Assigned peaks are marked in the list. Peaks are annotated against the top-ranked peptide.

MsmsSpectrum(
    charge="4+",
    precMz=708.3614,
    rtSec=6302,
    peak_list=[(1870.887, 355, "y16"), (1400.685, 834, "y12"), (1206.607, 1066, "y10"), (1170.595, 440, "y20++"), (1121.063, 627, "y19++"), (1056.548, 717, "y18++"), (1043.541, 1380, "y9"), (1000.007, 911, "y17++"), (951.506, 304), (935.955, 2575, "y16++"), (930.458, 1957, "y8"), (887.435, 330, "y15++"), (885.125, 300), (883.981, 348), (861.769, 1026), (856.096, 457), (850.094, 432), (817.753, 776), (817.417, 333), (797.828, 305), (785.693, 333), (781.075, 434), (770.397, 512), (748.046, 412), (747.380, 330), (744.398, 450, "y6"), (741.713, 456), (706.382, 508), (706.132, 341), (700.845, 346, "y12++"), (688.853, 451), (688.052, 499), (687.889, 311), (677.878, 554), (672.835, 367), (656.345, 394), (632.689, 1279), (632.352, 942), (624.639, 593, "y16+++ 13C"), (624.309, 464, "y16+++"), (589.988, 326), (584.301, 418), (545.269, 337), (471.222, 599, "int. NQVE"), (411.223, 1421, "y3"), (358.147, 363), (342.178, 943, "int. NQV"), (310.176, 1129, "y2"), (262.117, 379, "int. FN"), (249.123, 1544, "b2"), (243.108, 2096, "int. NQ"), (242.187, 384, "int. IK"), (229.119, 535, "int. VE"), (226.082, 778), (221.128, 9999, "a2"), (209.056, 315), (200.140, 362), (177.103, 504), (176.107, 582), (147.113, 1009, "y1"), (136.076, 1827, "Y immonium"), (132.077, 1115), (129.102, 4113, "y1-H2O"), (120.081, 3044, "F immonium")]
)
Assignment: TFNQVEIKPEMIGHYLGEFSVTYK (confidence 99%)
Formula: C131H196N30O38S; Precursor mass error: +4.1 ppm; Species: Trichoplusia ni; Neutral mass: 2829.416 Da; Residues the ladder does not order: T1-F2, N3-Q4, E10-I12, G13-H14, G17-E18, F19-V21

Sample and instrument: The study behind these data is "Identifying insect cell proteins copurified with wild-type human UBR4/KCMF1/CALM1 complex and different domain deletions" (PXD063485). Derived from Trichoplusia ni. The sample: strain: High Five cells; material: purified recombinant human UBR4/KCMF1/CALM1 complex with copurified insect proteins; extract: HisTrap affinity and size-exclusion purification. Digestion protease: trypsin. Instrument: Orbitrap Exploris 480; fragmentation: HCD.